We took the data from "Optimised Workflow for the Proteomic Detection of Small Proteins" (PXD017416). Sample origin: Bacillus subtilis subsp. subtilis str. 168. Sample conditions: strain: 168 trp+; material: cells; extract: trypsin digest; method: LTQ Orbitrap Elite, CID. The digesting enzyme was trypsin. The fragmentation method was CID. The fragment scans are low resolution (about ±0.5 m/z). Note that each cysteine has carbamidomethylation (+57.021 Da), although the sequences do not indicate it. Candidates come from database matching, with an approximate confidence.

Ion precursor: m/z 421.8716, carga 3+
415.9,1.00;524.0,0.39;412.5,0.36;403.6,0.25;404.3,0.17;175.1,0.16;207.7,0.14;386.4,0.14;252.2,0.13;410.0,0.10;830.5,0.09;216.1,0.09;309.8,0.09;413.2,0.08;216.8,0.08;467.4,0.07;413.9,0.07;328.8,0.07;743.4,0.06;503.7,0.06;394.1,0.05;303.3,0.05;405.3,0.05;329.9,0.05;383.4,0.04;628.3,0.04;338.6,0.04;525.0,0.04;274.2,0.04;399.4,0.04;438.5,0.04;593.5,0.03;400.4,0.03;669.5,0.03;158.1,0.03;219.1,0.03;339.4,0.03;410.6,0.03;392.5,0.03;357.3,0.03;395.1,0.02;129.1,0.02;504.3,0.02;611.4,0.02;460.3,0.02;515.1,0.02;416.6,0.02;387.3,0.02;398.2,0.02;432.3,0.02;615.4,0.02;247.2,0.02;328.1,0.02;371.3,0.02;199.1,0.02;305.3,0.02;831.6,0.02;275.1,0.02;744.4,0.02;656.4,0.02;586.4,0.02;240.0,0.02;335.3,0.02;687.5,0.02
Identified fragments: {"prec-H2O+++": 415.9, "y1": 175.1, "y4++": 252.2, "y5++": 309.8, "y2": 303.3, "y7++": 438.5, "y3": 432.3}
Candidate peptides:
1. EQMKEDAEKR | firm
Theoretical neutral mass: 1262.5925 Da
Cleavages seen: 6 of 9
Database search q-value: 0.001
From protein: Trigger factor (tig, P80698)
Protein positions: 347-356
Organism: Bacillus subtilis
Neutral mass: 1262.593 Da